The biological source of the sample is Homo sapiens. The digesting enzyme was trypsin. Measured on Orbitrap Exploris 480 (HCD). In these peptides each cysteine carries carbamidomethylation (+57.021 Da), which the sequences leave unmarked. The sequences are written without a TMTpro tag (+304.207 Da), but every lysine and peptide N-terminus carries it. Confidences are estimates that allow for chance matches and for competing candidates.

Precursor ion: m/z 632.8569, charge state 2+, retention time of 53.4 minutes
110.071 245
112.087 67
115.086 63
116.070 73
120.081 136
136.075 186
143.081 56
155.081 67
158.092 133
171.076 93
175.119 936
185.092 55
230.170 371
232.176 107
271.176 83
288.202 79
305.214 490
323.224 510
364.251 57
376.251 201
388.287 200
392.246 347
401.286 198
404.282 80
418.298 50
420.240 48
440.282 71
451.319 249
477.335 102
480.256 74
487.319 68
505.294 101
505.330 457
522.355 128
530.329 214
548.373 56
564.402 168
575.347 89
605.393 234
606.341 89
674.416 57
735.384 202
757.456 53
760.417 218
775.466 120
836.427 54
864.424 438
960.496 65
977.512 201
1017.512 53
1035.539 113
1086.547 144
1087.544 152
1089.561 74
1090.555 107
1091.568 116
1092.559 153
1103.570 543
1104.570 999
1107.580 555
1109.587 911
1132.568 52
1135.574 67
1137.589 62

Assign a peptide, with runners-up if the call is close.
AETEELIR
Confidence in the match: confident, 99%

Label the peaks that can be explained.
[(175.12, "y1 +R"), (288.20, "y2 +I"), (401.29, "y3 +L"), (530.33, "y4 +E"), (760.42, "y6 +TE"), (376.25, "b1 +A"), (505.29, "b2 +E"), (606.34, "b3 +T"), (735.38, "b4 +E"), (864.42, "b5 +E"), (977.51, "b6 +L"), (158.09, "y1-NH3"), (271.18, "y2-NH3"), (836.43, "a5"), (112.09, "immonium R-NH3"), (305.21, "cleaved tag")]

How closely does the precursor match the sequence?
Referenced to the computed m/z of 632.8570, the error is -0.2 ppm.

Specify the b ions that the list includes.
b1, b2, b3, b4, b5 and b6.

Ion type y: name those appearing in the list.
y1, y2, y3, y4 and y6.

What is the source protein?
Protein PML (PML, P29590), residues 273 to 280.